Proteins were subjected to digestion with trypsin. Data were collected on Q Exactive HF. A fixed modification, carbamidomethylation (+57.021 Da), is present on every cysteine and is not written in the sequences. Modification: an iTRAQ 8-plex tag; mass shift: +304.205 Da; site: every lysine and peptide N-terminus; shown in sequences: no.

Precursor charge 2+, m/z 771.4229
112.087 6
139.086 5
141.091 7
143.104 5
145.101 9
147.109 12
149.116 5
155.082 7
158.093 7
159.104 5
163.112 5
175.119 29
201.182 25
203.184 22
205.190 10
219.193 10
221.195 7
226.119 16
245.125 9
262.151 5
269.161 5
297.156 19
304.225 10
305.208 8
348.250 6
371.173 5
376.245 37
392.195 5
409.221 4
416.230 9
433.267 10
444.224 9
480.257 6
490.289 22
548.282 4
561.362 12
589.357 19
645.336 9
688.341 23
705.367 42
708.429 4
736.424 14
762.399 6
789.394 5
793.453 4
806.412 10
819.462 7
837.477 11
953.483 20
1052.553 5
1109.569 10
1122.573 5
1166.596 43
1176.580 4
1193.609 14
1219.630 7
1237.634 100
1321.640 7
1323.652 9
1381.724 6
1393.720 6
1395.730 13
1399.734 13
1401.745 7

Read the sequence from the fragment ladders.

Given a precursor m/z of 771.4229 and a charge of 2+, the neutral mass equals 1540.831 Da.

y series from the C-terminal end, starting value H2O + H+ (19.018):
y1 175.119: +156.101 = R
y2 262.151: +87.032 = S
y3 409.221: +147.070 = F
y4 480.257: +71.036 = A
y(n) 705.367: +225.110 = a gap (could be P + Q, in either order)
y(n) 806.412: +101.045 = T
y(n) 953.483: +147.071 = F
y(n) 1052.553: +99.070 = V
y(n) 1109.569: +57.016 = G
y(n) 1166.596: +57.027 = G
Beyond the last y ion, up to the whole peptide (MH+): 375.24 = A with the terminal +304.21

b series, read from the N-terminus, beginning at a proton (1.007):
b1 376.245: +375.238 = A with the terminal +304.21
b2 433.267: +57.022 = G
b3 490.289: +57.022 = G
b4 589.357: +99.068 = V
b5 736.424: +147.067 = F
b6 837.477: +101.053 = T

Together the steps give AGGVFT<225.110>AFSR, with each open stretch written as its mass.

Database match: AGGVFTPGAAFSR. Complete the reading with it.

225.110: PGA, 225.111 by calculation
Its calculated mass is 1540.830 Da, and the precursor gives 1540.831.

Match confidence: very strong, 99%
Peak labels:
112.087 → imm R-NH3
155.082 → int. PG
158.093 → y1-NH3
175.119 → y1
226.119 → int. PGA
245.125 → y2-NH3
262.151 → y2
297.156 → int. PGAA
348.250 → a1
376.245 → b1
392.195 → y3-NH3
409.221 → y3
433.267 → b2
444.224 → int. PGAAF
480.257 → y4
490.289 → b3
561.362 → a4
589.357 → b4
688.341 → y7-NH3
705.367 → y7
736.424 → b5
789.394 → y8-NH3
806.412 → y8
819.462 → b6-H2O
837.477 → b6
953.483 → y9
1052.553 → y10
1109.569 → y11
1166.596 → y12